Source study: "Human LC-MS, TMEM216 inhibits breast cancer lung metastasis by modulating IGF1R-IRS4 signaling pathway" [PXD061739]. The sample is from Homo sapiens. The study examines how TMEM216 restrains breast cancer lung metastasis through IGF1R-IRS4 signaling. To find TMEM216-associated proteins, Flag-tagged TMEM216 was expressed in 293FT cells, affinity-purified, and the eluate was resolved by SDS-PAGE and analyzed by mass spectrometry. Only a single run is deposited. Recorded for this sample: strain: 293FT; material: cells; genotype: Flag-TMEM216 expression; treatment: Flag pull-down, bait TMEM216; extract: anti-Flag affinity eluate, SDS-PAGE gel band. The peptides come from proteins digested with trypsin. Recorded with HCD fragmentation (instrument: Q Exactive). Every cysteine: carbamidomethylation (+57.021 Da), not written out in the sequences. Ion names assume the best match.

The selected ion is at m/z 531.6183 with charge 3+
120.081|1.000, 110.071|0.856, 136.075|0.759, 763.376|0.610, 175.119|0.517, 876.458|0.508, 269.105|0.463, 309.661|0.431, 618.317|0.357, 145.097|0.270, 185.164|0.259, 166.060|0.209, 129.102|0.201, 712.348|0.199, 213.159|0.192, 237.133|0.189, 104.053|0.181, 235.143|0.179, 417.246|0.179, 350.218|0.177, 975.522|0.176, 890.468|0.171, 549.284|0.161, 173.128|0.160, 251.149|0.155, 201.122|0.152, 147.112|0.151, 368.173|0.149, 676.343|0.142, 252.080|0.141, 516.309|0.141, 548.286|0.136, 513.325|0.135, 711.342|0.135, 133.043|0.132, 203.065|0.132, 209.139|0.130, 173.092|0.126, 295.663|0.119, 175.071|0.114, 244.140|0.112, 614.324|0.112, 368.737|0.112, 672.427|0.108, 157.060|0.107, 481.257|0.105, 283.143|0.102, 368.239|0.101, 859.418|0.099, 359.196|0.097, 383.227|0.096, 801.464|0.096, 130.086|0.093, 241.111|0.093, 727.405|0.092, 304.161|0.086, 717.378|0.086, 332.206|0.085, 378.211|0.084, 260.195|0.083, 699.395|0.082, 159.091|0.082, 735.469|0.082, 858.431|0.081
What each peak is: 175.119 = y1 +R; 304.161 = y2 +E; 417.246 = y3 +I; 516.309 = y4 +V; 676.343 = y5 +C; 763.376 = y6 +S; 876.458 = y7 +L; 975.522 = y8 +V; 269.105 = b2 +MH; 368.173 = b3 +V; 481.257 = b4 +L; 618.317 = b5 +H; 309.661 = b5(2+); 717.378 = b6 +V; 359.196 = b6(2+); 548.286 = y9-NH3(2+); 241.111 = a2; 173.128 = int(LS-CO); 185.164 = int(VL-CO); 201.122 = int(LS); 209.139 = int(HV-CO); 213.159 = int(VL); 237.133 = int(HV); 251.149 = int(LH); 350.218 = int(HVL); 104.053 = M immonium; 110.071 = H immonium; 133.043 = C(cam) immonium
Proposed peptide: MHVLHVLSCVIER (high)
Formula: C69H117N21O18S2
Monoisotopic mass: 1591.8327 Da
Explained intensity: 53%
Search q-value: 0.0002
Source protein: Importin-11 (IPO11, Q9UI26)
Location: 578-590
Observed mass: 1591.833 Da
Residues whose order the peaks leave open: M1-H2